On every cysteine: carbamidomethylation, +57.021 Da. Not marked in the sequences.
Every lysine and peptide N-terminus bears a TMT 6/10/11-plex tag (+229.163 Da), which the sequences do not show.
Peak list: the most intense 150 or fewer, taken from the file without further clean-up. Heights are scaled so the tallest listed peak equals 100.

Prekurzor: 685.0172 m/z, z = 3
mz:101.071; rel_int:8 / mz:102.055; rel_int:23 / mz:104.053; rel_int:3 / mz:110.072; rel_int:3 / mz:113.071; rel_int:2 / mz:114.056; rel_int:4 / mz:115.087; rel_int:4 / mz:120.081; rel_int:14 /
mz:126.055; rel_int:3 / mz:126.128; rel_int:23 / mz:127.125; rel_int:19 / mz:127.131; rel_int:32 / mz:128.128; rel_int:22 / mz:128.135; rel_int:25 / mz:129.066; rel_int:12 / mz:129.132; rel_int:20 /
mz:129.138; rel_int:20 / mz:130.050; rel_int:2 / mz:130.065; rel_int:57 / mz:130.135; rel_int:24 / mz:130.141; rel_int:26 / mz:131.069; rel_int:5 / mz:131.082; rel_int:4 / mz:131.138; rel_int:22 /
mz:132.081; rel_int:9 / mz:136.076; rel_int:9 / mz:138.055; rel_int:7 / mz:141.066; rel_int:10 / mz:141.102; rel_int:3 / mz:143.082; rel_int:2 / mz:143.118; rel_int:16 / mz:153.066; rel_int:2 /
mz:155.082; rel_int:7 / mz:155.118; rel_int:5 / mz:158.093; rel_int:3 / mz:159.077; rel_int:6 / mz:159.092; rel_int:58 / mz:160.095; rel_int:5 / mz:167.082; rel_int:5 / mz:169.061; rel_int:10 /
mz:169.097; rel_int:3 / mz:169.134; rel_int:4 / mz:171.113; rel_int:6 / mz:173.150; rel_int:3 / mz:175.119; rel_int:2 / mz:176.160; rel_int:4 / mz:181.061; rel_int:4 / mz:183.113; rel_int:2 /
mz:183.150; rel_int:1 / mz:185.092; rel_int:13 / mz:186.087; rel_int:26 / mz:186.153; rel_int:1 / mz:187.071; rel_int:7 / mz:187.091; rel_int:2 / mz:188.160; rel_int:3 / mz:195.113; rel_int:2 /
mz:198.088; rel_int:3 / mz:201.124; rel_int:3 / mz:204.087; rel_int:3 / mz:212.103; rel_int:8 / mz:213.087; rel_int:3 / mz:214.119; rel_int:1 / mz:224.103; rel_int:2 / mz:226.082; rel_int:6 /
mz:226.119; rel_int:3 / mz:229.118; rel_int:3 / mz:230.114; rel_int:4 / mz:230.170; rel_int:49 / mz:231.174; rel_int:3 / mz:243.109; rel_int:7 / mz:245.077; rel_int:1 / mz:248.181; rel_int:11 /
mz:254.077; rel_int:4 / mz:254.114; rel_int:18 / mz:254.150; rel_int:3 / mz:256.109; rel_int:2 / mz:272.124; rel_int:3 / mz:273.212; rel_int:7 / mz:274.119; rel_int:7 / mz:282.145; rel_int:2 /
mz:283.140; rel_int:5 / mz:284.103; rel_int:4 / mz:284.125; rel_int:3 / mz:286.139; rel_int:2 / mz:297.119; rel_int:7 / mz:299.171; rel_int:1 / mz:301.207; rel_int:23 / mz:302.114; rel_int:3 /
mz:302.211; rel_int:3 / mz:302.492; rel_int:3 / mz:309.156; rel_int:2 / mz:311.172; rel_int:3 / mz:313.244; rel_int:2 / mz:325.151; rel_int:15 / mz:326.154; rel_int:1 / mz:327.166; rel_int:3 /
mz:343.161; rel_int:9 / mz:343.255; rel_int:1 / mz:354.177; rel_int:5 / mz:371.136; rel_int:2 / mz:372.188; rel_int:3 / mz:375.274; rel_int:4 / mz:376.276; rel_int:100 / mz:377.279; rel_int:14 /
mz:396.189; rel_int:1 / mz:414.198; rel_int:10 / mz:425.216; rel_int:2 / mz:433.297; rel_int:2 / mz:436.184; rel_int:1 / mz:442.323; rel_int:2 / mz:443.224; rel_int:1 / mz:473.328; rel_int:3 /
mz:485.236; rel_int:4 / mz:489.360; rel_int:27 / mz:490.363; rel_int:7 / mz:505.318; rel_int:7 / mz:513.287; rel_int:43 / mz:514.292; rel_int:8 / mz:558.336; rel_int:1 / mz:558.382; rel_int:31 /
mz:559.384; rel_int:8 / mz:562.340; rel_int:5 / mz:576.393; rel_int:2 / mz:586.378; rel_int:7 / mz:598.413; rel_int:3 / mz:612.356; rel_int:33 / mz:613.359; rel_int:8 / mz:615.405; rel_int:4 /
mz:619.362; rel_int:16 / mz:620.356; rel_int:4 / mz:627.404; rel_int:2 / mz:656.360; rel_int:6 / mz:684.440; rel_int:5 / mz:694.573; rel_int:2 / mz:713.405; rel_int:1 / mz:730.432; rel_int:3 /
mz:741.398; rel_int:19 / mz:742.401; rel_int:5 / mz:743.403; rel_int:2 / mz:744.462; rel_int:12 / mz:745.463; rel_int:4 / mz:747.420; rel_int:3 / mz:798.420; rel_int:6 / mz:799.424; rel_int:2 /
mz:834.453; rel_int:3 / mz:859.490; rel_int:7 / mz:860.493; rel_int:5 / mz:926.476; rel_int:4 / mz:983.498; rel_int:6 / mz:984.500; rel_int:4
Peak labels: y1 +K = 376.276; y2 +L = 489.360; y3 +S(+79.97) = 656.360; b1 +A = 301.207; b3 +PD = 513.287; b4 +V = 612.356; b5 +E = 741.398; b6 +G = 798.420; b7 +Q = 926.476; b8 +G = 983.498; y3-H3PO4 = 558.382; y4-H3PO4 = 744.462; y5-H3PO4 = 859.490; a1 = 273.212; a5 = 713.405; internal GL-CO = 143.118; internal GQ-CO = 158.093; internal EG-CO = 159.077; internal EG-H2O = 169.061; internal GL = 171.113; internal PD-CO = 185.092; internal GQ = 186.087; internal EG = 187.071; internal VE-CO = 201.124; internal PD = 213.087; internal VE = 229.118; internal GQG = 243.109; internal DW-CO = 274.119; internal VEG = 286.139; internal QGL = 299.171; internal DW = 302.114; internal VEGQ = 414.198; Q immonium = 101.071; E immonium = 102.055; W immonium = 159.092; cleaved tag = 230.170; tag reporter = 126.128; tag reporter = 127.125; tag reporter = 127.131; tag reporter = 128.128; tag reporter = 128.135; tag reporter = 129.132; tag reporter = 129.138; tag reporter = 130.135; tag reporter = 130.141; tag reporter = 131.138; W immonium isotope = 160.095; internal GQ isotope = 187.091; cleaved tag isotope = 231.174; b1 isotope = 302.211; y1 isotope = 377.279; y2 isotope = 490.363; b3 isotope = 514.292; y3-H3PO4 isotope = 559.384; b4 isotope = 613.359; b5 isotope = 742.401; b5 2nd isotope = 743.403; y4-H3PO4 isotope = 745.463; b6 isotope = 799.424; y5-H3PO4 isotope = 860.493; b8 isotope = 984.500
Best candidate: APDVEGQGLDWS(+79.97)LK (99%)
Modifications: phosphorylation on S12; Calculated monoisotopic mass: 2052.0335 Da; Precursor error: -1.8 ppm; Share of listed intensity explained: 68%; Bond coverage: 10 of 13; From protein: Neuroblast differentiation-associated protein AHNAK (AHNAK, Q09666); Precursor neutral mass: 2052.030 Da; Residues whose order the peaks leave open: P2-D3, L9-W11

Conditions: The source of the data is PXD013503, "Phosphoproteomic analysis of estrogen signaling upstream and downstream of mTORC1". Organism of origin: Homo sapiens. Recorded for this sample: strain: MCF-7; material: cells; mixed conditions: estrogen; estrogen plus rapamycin. Recorded on Q Exactive.